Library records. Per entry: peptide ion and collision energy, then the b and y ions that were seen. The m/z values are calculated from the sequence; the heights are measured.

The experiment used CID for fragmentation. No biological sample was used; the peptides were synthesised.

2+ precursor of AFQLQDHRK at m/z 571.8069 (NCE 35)
[
m/z 219.113 intensidad 11 = b2;
m/z 278.154 intensidad 1 = y4++;
m/z 303.214 intensidad 9 = y2;
m/z 342.183 intensidad 1 = y5++;
m/z 347.171 intensidad 30 = b3;
m/z 398.725 intensidad 6 = y6++;
m/z 440.273 intensidad 100 = y3;
m/z 460.255 intensidad 16 = b4;
m/z 536.288 intensidad 12 = y8++;
m/z 555.300 intensidad 38 = y4;
m/z 588.314 intensidad 5 = b5;
m/z 683.358 intensidad 35 = y5;
m/z 703.341 intensidad 28 = b6;
m/z 796.442 intensidad 43 = y6;
m/z 840.400 intensidad 10 = b7;
m/z 924.501 intensidad 10 = y7;
m/z 996.501 intensidad 9 = b8;
m/z 1071.569 intensidad 1 = y8
]

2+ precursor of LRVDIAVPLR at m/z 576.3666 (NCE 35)
[
m/z 175.119 intensidad 8 = y1;
m/z 270.192 intensidad 9 = b2;
m/z 278.184 intensidad 1 = y5++;
m/z 288.203 intensidad 1 = y2;
m/z 299.190 intensidad 1 = b5++;
m/z 369.261 intensidad 5 = b3;
m/z 384.242 intensidad 1 = b7++;
m/z 385.256 intensidad 21 = y3;
m/z 392.240 intensidad 1 = y7++;
m/z 432.769 intensidad 3 = b8++;
m/z 441.774 intensidad 5 = y8++;
m/z 484.288 intensidad 86 = b4;
m/z 484.324 intensidad 86 = y4;
m/z 489.311 intensidad 2 = b9++;
m/z 519.825 intensidad 26 = y9++;
m/z 555.361 intensidad 28 = y5;
m/z 597.372 intensidad 6 = b5;
m/z 668.409 intensidad 100 = b6;
m/z 668.445 intensidad 100 = y6;
m/z 767.477 intensidad 56 = b7;
m/z 783.472 intensidad 17 = y7;
m/z 864.530 intensidad 2 = b8;
m/z 882.541 intensidad 35 = y8;
m/z 977.614 intensidad 29 = b9;
m/z 1038.642 intensidad 1 = y9
]

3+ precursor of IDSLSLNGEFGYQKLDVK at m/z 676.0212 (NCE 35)
[
m/z 229.118 intensidad 6 = b2;
m/z 246.181 intensidad 5 = y2;
m/z 316.150 intensidad 3 = b3;
m/z 361.208 intensidad 1 = y3;
m/z 429.234 intensidad 2 = b4;
m/z 447.258 intensidad 1 = y7++;
m/z 474.292 intensidad 1 = y4;
m/z 475.769 intensidad 1 = y8++;
m/z 516.266 intensidad 1 = b5;
m/z 549.303 intensidad 3 = y9++;
m/z 602.387 intensidad 1 = y5;
m/z 629.350 intensidad 1 = b6;
m/z 642.335 intensidad 5 = y11++;
m/z 699.357 intensidad 16 = y12++;
m/z 730.446 intensidad 1 = y6;
m/z 743.393 intensidad 1 = b7;
m/z 755.899 intensidad 21 = y13++;
m/z 799.415 intensidad 38 = y14++;
m/z 833.428 intensidad 1 = b15++;
m/z 855.957 intensidad 7 = y15++;
m/z 890.941 intensidad 13 = b16++;
m/z 893.509 intensidad 1 = y7;
m/z 899.473 intensidad 100 = y16++;
m/z 929.457 intensidad 1 = b9;
m/z 940.475 intensidad 1 = b17++;
m/z 950.531 intensidad 1 = y8;
m/z 956.986 intensidad 27 = y17++;
m/z 1076.526 intensidad 1 = b10;
m/z 1097.599 intensidad 1 = y9;
m/z 1133.547 intensidad 1 = b11;
m/z 1226.642 intensidad 1 = y10;
m/z 1283.663 intensidad 1 = y11;
m/z 1296.611 intensidad 1 = b12;
m/z 1397.706 intensidad 1 = y12;
m/z 1424.669 intensidad 1 = b13;
m/z 1552.764 intensidad 1 = b14;
m/z 1597.822 intensidad 1 = y14
]

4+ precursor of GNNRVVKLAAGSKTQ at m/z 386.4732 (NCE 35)
[
m/z 147.076 intensidad 5 = y1;
m/z 172.072 intensidad 9 = b2;
m/z 221.611 intensidad 9 = b4++;
m/z 232.129 intensidad 9 = y4++;
m/z 248.124 intensidad 3 = y2;
m/z 260.640 intensidad 28 = y5++;
m/z 271.146 intensidad 16 = b5++;
m/z 286.115 intensidad 2 = b3;
m/z 296.158 intensidad 7 = y6++;
m/z 318.194 intensidad 7 = b9+++;
m/z 320.680 intensidad 10 = b6++;
m/z 331.677 intensidad 2 = y7++;
m/z 334.870 intensidad 2 = y10+++;
m/z 341.873 intensidad 64 = b10+++;
m/z 360.881 intensidad 24 = b11+++;
m/z 367.892 intensidad 30 = y11+++;
m/z 376.219 intensidad 10 = y3;
m/z 388.219 intensidad 1 = y8++;
m/z 419.926 intensidad 5 = y12+++;
m/z 432.590 intensidad 6 = b13+++;
m/z 441.269 intensidad 8 = b8++;
m/z 442.216 intensidad 9 = b4;
m/z 452.267 intensidad 100 = y9++;
m/z 457.940 intensidad 40 = y13+++;
m/z 463.251 intensidad 22 = y4;
m/z 466.272 intensidad 17 = b14+++;
m/z 476.788 intensidad 52 = b9++;
m/z 495.955 intensidad 6 = y14+++;
m/z 501.801 intensidad 16 = y10++;
m/z 512.307 intensidad 41 = b10++;
m/z 520.273 intensidad 26 = y5;
m/z 540.817 intensidad 21 = b11++;
m/z 541.284 intensidad 21 = b5;
m/z 551.335 intensidad 8 = y11++;
m/z 584.333 intensidad 2 = b12++;
m/z 591.310 intensidad 1 = y6;
m/z 629.385 intensidad 1 = y12++;
m/z 640.353 intensidad 16 = b6;
m/z 648.381 intensidad 1 = b13++;
m/z 662.347 intensidad 1 = y7;
m/z 686.407 intensidad 1 = y13++;
m/z 743.428 intensidad 1 = y14++;
m/z 768.448 intensidad 1 = b7;
m/z 775.431 intensidad 1 = y8
]